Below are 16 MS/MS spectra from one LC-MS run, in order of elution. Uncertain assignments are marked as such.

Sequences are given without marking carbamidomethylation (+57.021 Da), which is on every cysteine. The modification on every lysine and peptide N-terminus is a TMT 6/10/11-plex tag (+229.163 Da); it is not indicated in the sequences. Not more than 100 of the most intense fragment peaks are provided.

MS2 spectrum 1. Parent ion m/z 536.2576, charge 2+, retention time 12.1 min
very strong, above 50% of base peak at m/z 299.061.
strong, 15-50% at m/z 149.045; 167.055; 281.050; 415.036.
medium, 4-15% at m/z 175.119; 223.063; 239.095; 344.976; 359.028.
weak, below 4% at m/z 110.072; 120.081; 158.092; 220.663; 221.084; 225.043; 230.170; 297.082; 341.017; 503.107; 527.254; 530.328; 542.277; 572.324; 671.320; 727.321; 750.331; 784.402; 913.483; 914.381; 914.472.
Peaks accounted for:
m/z 175.119: y1 +R
m/z 727.321: y6
m/z 750.331: b5
m/z 158.092: y1-NH3
m/z 527.254: p-H2O++
m/z 120.081: immonium F
m/z 230.170: cleaved tag
Leading candidate: DCTSGFR [leaning]
Measured neutral mass: 1070.501 Da

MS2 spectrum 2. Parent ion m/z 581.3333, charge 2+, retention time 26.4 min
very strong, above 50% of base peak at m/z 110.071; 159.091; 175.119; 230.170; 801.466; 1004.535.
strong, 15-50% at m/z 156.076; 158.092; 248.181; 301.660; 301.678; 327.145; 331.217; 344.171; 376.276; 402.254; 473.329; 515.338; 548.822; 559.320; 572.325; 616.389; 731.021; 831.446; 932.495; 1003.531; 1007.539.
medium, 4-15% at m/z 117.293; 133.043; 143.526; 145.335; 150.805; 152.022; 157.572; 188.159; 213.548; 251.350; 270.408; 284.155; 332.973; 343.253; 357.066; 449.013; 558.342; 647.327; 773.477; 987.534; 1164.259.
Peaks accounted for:
m/z 175.119: y1 +R
m/z 647.327: y5
m/z 831.446: y7 +AL
m/z 331.217: b1 +T
m/z 402.254: b2 +A
m/z 515.338: b3 +L
m/z 616.389: b4 +T
m/z 801.466: b6 +GQ
m/z 158.092: y1-NH3
m/z 344.171: y2-NH3
m/z 572.325: p-H2O++
m/z 159.091: immonium W
m/z 230.170: cleaved tag
Leading candidate: TALTGQWR [leaning]
Measured neutral mass: 1160.652 Da

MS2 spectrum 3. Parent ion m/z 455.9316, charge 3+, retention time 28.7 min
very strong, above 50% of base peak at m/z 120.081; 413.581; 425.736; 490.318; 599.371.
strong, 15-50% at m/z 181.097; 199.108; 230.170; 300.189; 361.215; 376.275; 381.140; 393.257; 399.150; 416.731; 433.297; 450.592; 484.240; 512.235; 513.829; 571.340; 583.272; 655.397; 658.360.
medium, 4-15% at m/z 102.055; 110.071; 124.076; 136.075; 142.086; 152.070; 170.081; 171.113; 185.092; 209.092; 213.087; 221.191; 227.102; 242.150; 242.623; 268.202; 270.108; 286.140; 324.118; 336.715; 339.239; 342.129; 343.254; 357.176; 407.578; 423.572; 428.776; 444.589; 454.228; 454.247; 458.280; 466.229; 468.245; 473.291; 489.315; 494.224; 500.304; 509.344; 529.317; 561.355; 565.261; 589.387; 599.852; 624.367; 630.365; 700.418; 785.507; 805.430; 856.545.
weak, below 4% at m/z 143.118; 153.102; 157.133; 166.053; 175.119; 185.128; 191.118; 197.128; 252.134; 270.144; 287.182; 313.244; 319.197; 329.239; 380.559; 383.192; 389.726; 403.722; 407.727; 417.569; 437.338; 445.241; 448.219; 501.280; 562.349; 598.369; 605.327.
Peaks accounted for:
m/z 376.275: y1 +K
m/z 490.318: y2 +N
m/z 561.355: y3 +A
m/z 329.239: b1 +V
m/z 458.280: b2 +E
m/z 529.317: b3 +A
m/z 658.360: b4 +E
m/z 805.430: b5 +F
m/z 473.291: y2-NH3
m/z 630.365: a4
m/z 102.055: immonium E
m/z 120.081: immonium F
m/z 230.170: cleaved tag
Leading candidate: VEAEFANK [fairly confident]
Precursor error: +1.8 ppm | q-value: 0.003 | Protein match: histidine kinase (DQK91_03960, A0A6P1ZL53) | Measured neutral mass: 1364.773 Da | Order taken from the database: none

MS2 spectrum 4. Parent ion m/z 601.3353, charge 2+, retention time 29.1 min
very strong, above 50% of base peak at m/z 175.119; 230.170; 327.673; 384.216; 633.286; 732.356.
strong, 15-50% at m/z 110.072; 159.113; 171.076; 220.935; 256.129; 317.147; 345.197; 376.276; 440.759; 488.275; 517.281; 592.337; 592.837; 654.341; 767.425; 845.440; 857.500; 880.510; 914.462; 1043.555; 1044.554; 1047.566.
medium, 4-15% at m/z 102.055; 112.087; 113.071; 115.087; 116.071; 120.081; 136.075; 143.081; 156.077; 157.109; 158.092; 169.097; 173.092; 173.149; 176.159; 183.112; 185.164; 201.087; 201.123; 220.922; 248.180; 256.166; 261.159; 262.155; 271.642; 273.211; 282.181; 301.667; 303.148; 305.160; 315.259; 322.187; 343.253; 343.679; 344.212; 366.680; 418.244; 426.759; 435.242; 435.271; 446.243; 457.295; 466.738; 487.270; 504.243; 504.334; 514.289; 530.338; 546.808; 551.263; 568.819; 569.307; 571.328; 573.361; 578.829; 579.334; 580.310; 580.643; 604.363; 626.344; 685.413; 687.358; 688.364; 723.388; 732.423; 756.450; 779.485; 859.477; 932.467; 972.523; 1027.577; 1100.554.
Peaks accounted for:
m/z 175.119: y1 +R
m/z 435.242: y3 +LM(ox)
m/z 343.253: b1 +L
m/z 604.363: b3 +FN
m/z 767.425: b4 +Y
m/z 880.510: b5 +L
m/z 157.109: y1-H2O
m/z 158.092: y1-NH3
m/z 315.259: a1
m/z 112.087: immonium R-NH3
m/z 120.081: immonium F
m/z 136.075: immonium Y
m/z 230.170: cleaved tag
Leading candidate: LFNYLM(ox)R [tentative]
Measured neutral mass: 1200.656 Da
Likely interfering peptide: DTAHLLFR, charge 2, m/z 601.35; its peaks: y2 322.187, y3 435.271, b2 446.243, b3 517.281, b4 654.341, y5 685.413, y6 756.450, y7 857.500, b7 1027.577

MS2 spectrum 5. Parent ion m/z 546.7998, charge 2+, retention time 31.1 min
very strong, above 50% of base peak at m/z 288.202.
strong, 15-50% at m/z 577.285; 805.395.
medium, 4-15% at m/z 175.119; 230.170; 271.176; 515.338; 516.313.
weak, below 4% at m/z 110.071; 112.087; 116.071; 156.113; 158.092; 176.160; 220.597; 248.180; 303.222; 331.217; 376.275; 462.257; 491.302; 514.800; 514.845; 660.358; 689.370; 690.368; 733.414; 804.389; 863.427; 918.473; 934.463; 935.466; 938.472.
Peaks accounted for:
m/z 175.119: y1 +R
m/z 288.202: y2 +L
m/z 516.313: y4 +ID
m/z 331.217: b1 +T
m/z 462.257: b2 +M
m/z 577.285: b3 +D
m/z 690.368: b4 +I
m/z 805.395: b5 +D
m/z 918.473: b6 +L
m/z 158.092: y1-NH3
m/z 271.176: y2-NH3
m/z 303.222: a1
m/z 112.087: immonium R-NH3
m/z 230.170: cleaved tag
Leading candidate: TMDIDLR [fairly confident]
Precursor error: +0.2 ppm | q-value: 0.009 | Protein match: AAA family ATPase (DQK91_01660, A0A6P1ZLI4) | Measured neutral mass: 1091.585 Da | Order taken from the database: none

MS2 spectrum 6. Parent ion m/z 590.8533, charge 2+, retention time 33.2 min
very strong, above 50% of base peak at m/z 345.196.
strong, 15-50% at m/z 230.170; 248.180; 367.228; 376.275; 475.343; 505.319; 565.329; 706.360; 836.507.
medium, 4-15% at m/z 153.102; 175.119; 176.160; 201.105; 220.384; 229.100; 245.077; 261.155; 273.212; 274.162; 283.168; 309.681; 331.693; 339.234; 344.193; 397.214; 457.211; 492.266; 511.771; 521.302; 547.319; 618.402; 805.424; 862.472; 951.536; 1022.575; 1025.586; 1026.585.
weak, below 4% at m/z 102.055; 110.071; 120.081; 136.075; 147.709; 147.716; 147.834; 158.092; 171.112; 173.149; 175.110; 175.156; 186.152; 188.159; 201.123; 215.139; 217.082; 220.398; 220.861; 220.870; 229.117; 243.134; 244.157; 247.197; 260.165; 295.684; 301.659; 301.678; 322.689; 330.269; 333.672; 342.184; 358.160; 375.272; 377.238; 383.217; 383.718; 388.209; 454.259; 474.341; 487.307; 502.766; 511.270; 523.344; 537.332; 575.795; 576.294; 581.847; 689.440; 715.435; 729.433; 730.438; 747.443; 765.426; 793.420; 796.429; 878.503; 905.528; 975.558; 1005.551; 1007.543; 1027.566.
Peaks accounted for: no ion series assigned
Leading candidate: no confident match
Measured neutral mass: 1179.692 Da

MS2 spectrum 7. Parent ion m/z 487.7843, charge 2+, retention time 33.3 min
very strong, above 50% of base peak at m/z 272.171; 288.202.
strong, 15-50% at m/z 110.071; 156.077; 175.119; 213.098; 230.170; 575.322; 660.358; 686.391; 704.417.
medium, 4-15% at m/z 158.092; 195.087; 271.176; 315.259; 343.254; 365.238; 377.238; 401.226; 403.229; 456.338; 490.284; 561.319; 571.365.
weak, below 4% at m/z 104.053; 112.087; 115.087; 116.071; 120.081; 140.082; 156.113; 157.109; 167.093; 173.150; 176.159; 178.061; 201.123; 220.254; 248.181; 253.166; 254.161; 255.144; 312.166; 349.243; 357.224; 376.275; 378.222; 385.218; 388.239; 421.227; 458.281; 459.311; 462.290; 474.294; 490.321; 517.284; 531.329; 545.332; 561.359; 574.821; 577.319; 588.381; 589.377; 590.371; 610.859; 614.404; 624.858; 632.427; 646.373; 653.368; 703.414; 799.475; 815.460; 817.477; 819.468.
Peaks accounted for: no ion series assigned
Leading candidate: no confident match
Measured neutral mass: 973.554 Da

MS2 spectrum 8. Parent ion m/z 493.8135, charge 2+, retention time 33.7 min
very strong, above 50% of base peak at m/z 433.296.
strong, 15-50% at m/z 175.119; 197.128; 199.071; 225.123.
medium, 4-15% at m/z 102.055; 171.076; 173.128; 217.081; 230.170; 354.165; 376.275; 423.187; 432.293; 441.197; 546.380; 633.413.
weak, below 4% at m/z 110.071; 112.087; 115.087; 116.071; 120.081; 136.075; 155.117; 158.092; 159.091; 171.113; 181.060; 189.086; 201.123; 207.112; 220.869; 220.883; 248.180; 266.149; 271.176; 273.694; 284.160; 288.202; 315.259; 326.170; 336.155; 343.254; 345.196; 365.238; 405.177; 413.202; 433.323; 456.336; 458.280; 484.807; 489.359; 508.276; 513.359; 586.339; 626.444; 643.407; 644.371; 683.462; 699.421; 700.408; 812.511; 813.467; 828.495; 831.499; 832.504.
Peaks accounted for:
m/z 175.119: y1 +R
m/z 266.149: y5++
m/z 644.371: y6 +I
m/z 343.254: b1 +L
m/z 456.336: b2 +I
m/z 513.359: b3 +G
m/z 626.444: b4 +L
m/z 683.462: b5 +G
m/z 812.511: b6 +E
m/z 158.092: y1-NH3
m/z 315.259: a1
m/z 484.807: p-H2O++
m/z 102.055: immonium E
m/z 112.087: immonium R-NH3
m/z 230.170: cleaved tag
Leading candidate: LIGLGER [leaning]
Measured neutral mass: 985.612 Da

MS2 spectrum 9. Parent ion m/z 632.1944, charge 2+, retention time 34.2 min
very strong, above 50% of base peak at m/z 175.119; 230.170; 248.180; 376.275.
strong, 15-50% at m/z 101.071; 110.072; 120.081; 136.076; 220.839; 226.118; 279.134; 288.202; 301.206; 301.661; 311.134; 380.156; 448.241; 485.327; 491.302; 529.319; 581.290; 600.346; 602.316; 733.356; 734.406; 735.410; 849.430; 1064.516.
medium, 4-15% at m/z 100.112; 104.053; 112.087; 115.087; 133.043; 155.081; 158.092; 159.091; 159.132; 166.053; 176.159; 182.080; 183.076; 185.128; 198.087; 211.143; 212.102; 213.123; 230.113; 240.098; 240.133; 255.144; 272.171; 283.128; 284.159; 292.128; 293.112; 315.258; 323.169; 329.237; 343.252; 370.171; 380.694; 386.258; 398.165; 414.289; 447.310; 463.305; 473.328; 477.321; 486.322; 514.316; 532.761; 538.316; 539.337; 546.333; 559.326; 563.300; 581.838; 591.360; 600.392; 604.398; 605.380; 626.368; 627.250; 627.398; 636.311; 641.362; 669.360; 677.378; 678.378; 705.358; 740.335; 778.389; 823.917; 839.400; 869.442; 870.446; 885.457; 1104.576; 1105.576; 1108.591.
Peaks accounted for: no ion series assigned
Leading candidate: none found
Measured neutral mass: 1262.374 Da

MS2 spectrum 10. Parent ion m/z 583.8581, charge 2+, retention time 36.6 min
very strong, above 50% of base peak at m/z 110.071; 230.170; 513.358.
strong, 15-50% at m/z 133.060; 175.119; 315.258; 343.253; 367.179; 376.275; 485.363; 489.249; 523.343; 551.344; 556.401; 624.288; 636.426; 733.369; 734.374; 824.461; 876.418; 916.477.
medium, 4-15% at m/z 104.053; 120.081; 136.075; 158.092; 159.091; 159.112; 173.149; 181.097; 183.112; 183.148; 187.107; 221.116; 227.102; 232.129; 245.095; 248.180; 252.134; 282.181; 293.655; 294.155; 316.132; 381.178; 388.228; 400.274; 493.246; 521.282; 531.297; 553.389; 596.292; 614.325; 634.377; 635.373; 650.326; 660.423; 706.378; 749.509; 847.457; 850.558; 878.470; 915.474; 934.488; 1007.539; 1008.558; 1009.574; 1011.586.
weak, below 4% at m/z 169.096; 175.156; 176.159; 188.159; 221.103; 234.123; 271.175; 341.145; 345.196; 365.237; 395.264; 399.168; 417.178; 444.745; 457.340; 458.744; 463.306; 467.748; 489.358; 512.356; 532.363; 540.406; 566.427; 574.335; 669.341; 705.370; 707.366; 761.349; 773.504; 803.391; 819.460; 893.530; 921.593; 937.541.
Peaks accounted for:
m/z 175.119: y1 +R
m/z 388.228: y3 +NV
m/z 614.325: y5 +PE
m/z 824.461: y7 +PL
m/z 343.253: b1 +L
m/z 553.389: b3 +PL
m/z 893.530: b6 +PEN
m/z 158.092: y1-NH3
m/z 315.258: a1
m/z 230.170: cleaved tag
Leading candidate: LPLPENVR [tentative]
Measured neutral mass: 1165.702 Da

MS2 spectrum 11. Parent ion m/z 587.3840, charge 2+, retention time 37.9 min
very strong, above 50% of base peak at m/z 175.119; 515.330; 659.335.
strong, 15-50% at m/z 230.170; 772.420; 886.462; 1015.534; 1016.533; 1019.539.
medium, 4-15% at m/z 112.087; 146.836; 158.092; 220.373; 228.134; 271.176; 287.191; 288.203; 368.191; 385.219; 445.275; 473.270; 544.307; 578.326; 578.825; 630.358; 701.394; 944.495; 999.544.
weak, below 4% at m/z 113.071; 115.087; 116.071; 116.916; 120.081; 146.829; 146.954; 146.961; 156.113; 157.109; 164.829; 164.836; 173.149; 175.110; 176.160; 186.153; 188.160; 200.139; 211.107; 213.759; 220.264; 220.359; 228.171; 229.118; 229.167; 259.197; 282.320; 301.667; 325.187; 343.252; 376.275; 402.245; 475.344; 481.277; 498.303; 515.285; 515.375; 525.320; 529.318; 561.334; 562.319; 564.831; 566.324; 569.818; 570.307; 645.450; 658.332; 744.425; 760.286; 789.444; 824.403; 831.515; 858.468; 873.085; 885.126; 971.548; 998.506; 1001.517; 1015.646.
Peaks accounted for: no ion series assigned
Leading candidate: no peptide assigned
Measured neutral mass: 1172.753 Da
Part of the spectrum fits: GWADLNLR, charge 2, m/z 587.33; its peaks: y1 175.119, y2 288.203, y3 402.245, b2 473.270, y4 515.330, b3 544.307, y5 630.358, b4 659.335, y6 701.394, b5 772.420, b6 886.462, b7 999.544

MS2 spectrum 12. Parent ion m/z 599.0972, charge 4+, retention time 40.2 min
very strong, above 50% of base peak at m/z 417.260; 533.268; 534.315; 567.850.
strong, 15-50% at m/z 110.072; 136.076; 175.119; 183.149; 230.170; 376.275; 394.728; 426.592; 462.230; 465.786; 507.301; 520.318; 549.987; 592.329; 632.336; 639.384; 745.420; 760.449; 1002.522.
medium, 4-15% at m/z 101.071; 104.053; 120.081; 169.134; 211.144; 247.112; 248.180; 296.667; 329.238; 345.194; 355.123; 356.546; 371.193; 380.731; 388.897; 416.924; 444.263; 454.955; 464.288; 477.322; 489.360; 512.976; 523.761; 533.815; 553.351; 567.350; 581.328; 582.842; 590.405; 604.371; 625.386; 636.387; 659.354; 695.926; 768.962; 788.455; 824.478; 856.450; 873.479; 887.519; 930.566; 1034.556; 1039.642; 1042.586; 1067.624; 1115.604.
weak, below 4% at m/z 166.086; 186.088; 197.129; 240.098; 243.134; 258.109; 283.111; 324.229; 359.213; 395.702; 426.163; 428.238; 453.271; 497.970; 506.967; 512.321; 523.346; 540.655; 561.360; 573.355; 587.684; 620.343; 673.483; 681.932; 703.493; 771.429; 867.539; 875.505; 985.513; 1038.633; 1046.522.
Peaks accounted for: no ion series assigned
Leading candidate: not identified
Measured neutral mass: 2392.360 Da

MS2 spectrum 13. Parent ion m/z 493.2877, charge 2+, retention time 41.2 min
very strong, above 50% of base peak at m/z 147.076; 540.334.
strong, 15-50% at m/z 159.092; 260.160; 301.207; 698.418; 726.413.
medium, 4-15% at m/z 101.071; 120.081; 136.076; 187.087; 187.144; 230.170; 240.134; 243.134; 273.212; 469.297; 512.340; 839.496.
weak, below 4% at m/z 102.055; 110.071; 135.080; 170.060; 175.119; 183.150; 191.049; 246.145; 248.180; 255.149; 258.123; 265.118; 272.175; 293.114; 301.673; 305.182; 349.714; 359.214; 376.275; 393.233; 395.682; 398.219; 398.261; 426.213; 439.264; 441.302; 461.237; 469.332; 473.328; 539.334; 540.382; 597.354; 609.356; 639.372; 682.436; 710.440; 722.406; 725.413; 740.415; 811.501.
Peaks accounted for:
m/z 147.076: y1 +Q
m/z 260.160: y2 +L
m/z 301.207: b1 +A
m/z 398.261: b2 +P
m/z 469.297: b3 +A
m/z 540.334: b4 +A
m/z 726.413: b5 +W
m/z 839.496: b6 +L
m/z 243.134: y2-NH3
m/z 273.212: a1
m/z 441.302: a3
m/z 512.340: a4
m/z 698.418: a5
m/z 811.501: a6
m/z 240.134: internal-PAA
m/z 258.123: internal-AW
m/z 426.213: internal-PAAW
m/z 101.071: immonium Q
m/z 159.092: immonium W
m/z 230.170: cleaved tag
Leading candidate: APAAWLQ [leaning]
Measured neutral mass: 984.561 Da

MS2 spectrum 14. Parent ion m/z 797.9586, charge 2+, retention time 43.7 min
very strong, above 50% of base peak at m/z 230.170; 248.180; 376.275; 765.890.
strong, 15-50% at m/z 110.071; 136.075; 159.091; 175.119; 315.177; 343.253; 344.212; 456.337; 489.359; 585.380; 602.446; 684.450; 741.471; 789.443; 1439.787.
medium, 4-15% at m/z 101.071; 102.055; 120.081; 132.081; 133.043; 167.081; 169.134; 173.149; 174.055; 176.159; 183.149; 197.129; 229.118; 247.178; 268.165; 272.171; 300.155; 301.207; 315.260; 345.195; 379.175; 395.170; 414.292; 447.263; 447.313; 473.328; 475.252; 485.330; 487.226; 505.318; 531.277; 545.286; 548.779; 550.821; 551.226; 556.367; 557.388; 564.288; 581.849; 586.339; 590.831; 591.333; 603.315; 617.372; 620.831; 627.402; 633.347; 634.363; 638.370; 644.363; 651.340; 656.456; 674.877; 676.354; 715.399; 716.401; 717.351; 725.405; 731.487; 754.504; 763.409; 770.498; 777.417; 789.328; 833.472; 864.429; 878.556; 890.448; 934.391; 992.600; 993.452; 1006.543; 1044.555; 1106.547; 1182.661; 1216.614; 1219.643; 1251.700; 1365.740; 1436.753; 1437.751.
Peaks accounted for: no ion series assigned
Leading candidate: unknown
Measured neutral mass: 1593.903 Da

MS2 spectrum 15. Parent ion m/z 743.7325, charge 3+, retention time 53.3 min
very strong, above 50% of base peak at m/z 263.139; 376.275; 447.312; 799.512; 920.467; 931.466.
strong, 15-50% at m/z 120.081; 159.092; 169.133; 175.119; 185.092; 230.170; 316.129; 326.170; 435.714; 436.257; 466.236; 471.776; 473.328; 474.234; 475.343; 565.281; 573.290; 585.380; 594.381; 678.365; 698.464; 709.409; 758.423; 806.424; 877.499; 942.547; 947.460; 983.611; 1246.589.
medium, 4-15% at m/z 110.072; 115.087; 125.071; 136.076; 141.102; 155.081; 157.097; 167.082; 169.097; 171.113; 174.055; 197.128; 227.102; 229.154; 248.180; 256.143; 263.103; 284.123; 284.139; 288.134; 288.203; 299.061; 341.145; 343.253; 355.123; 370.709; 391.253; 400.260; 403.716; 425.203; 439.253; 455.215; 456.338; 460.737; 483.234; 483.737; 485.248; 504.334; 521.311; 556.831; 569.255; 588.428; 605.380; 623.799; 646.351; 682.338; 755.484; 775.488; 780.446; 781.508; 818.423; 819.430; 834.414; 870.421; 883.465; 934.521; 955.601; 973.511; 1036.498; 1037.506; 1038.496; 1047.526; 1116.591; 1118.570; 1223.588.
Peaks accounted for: no ion series assigned
Leading candidate: not identified
Measured neutral mass: 2228.176 Da

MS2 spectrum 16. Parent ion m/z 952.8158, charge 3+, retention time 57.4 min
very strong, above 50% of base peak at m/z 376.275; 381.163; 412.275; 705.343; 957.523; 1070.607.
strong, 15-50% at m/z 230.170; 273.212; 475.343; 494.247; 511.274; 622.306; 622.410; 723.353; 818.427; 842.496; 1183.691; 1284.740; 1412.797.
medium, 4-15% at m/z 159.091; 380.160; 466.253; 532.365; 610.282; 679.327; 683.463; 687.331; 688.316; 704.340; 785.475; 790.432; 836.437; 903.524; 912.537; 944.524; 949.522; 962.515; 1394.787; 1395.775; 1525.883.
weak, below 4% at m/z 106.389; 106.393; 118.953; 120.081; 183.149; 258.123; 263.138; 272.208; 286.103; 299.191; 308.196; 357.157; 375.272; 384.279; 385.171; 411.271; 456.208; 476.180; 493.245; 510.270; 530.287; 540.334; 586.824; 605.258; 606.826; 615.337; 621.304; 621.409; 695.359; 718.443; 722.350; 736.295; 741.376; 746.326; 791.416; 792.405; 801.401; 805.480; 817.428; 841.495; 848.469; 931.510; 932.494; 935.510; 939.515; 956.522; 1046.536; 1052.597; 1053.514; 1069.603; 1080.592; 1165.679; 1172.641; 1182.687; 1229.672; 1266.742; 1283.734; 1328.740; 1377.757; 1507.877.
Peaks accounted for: no ion series assigned
Leading candidate: unknown
Measured neutral mass: 2855.426 Da

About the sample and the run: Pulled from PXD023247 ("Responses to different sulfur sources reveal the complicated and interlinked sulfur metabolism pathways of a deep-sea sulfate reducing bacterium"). Species: Oceanidesulfovibrio marinus. Conditions of this sample: run type: fraction series; strain: CS1; material: cells. Peptides were generated by digestion with trypsin. The instrument was Q Exactive Plus, and the fragmentation method was HCD.